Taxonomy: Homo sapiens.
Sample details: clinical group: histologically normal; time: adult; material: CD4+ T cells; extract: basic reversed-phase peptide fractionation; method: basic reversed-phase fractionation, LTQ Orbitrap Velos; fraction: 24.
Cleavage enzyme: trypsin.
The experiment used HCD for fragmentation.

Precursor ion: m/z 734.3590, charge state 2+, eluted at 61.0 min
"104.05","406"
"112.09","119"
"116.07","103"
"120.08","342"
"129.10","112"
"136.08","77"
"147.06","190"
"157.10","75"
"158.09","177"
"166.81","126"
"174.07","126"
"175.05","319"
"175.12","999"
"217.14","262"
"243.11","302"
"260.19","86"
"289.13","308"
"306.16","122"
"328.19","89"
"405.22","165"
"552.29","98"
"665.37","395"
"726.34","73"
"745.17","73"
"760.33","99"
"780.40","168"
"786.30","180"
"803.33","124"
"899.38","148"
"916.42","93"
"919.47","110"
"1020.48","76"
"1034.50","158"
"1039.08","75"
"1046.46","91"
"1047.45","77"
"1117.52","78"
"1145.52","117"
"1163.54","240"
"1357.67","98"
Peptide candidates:
1. (carb)-MLEDRDLFVMR, secure
PTMs: carbamylation on the N-terminus
Precursor error: +1.7 ppm
Explained intensity: 72%
Source protein: Eukaryotic translation initiation factor 3 subunit A (EIF3A, Q14152)
Taxon: Homo sapiens
Fragment ions: 175.12 (y1), 306.16 (y2), 405.22 (y3), 552.29 (y4), 665.37 (y5), 780.40 (y6), 175.05 (b1), 803.33 (b6), 916.42 (b7), 158.09 (y1-NH3), 289.13 (y2-NH3), 919.47 (y7-NH3), 1034.50 (y8-NH3), 1163.54 (y9-NH3), 786.30 (b6-NH3), 899.38 (b7-NH3), 1046.46 (b8-NH3), 1145.52 (b9-NH3), 147.06 (a1), 104.05 (imm M), 112.09 (imm R-NH3), 120.08 (imm F)